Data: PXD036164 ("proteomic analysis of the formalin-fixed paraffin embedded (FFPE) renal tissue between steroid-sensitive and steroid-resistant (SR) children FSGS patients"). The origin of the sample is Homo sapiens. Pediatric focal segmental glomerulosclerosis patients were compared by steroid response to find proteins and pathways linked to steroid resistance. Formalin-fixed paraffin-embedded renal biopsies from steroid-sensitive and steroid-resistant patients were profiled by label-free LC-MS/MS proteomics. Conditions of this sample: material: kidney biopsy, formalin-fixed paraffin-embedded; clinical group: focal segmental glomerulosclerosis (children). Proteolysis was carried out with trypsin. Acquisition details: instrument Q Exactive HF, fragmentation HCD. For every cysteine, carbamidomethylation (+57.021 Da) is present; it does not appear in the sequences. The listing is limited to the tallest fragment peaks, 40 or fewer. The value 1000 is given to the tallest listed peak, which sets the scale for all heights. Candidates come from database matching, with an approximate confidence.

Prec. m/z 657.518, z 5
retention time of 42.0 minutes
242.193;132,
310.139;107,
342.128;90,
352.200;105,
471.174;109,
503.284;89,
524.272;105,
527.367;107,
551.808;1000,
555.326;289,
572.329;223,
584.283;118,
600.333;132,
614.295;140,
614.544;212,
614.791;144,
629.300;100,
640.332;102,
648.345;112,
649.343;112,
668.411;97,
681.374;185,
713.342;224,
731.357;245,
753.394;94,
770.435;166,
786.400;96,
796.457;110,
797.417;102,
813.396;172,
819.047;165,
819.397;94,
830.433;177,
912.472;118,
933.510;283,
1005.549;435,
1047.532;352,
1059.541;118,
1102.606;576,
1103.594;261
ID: TIHMTFVPDEEVGGHQGM[Oxidation]ELFVQRPEFH 75% / TIHMTFVP[Oxidation]DEEVGGHQGMELFVQRPEFH 15%
Localization is not certain.
Organism: Homo sapiens | Neutral mass: 3282.554 Da
Matched peaks for the leading candidate:
242.193;132 <unknown>,
310.139;107 <unknown>,
342.128;90 <unknown>,
352.200;105 <b3>,
471.174;109 <unknown>,
503.284;89 <unknown>,
524.272;105 <unknown>,
527.367;107 <unknown>,
551.808;1000 <unknown>,
555.326;289 <unknown>,
572.329;223 <unknown>,
584.283;118 <b5>,
600.333;132 <unknown>,
614.295;140 <unknown>,
614.544;212 <unknown>,
614.791;144 <unknown>,
629.300;100 <unknown>,
640.332;102 <unknown>,
648.345;112 <unknown>,
649.343;112 <unknown>,
668.411;97 <unknown>,
681.374;185 <unknown>,
713.342;224 <b6-H2O>,
731.357;245 <b6>,
753.394;94 <unknown>,
770.435;166 <unknown>,
786.400;96 <unknown>,
796.457;110 <unknown>,
797.417;102 <unknown>,
813.396;172 <y6>,
819.047;165 <unknown>,
819.397;94 <unknown>,
830.433;177 <b7>,
912.472;118 <y7>,
933.510;283 <unknown>,
1005.549;435 <unknown>,
1047.532;352 <unknown>,
1059.541;118 <y8>,
1102.606;576 <unknown>,
1103.594;261 <unknown>